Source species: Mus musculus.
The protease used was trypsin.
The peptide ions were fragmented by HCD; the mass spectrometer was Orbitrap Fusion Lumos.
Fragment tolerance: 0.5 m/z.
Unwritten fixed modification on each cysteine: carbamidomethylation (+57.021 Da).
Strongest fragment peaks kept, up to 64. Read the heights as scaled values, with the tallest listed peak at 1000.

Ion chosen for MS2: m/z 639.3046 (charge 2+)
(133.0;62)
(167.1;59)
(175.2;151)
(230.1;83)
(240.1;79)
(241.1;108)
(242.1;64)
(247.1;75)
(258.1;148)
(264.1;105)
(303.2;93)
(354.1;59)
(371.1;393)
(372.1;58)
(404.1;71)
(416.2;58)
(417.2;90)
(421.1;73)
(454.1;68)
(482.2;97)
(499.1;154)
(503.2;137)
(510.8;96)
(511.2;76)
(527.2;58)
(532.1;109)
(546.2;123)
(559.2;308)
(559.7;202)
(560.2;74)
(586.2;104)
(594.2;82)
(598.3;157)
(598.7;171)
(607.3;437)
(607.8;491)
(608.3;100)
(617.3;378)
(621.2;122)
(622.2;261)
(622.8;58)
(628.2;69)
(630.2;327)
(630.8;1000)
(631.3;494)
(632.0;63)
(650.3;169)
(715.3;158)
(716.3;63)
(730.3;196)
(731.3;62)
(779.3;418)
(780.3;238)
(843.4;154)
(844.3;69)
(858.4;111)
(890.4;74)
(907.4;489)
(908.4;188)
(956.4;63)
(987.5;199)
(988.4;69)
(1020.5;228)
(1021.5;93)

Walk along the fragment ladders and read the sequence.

The precursor at m/z 639.3046 with charge 2+ has a neutral mass of 1276.595 Da.

y series read C-terminus first; origin at water plus a proton (19.018):
y1 175.2: +156.2 = R
y2 303.2: +128.0 = K/Q
y3 416.2: +113.0 = L/I
y4 503.2: +87.0 = S
y5 650.3: +147.1 = a gap consistent with F, or M(+15.99)
y6 779.3: +129.0 = E
y7 907.4: +128.1 = K/Q
y8 1020.5: +113.1 = L/I
Last y -> MH+ (whole peptide): 257.1 = a gap that fits A + W, or C(+57.02) + P, or E + K/Q, or R + T (order open)

Stepping through the b ions from the N-terminus, beginning from a proton (1.007):
b2 258.1: +257.1 = a gap that fits A + W, or C(+57.02) + P, or E + K/Q, or R + T (order open)
b3 371.1: +113.0 = L/I
b4 499.1: +128.0 = K/Q
b5 628.2: +129.1 = E

These steps get as far as (257.1 Da)L(K/Q)E(147.1 Da)SL(K/Q)R, leaving the gaps open. Leu and Ile weigh the same, so both are written L.

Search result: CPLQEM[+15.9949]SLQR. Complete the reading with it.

C[+57.0215]P weighs 257.083, for the gap of 257.1.
M[+15.9949] weighs 147.035, for the gap of 147.1.
Its calculated mass is 1276.590 Da, and the precursor gives 1276.595.

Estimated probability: 0.99
What each peak is:
a1: 133.0
y1: 175.2
a2: 230.1
b2-18: 240.1
b2: 258.1
y2: 303.2
b3-17: 354.1
b3: 371.1
b3 iso1: 372.1
y3: 416.2
y7^2: 454.1
b4-17: 482.2
b4: 499.1
y4: 503.2
y8^2: 510.8
y9^2: 559.2
b5: 628.2
prec-18^2: 630.2
y5: 650.3
y6: 779.3
y6 iso1: 780.3
y7-17: 890.4
y7: 907.4
y7 iso1: 908.4
y8: 1020.5
y8 iso1: 1021.5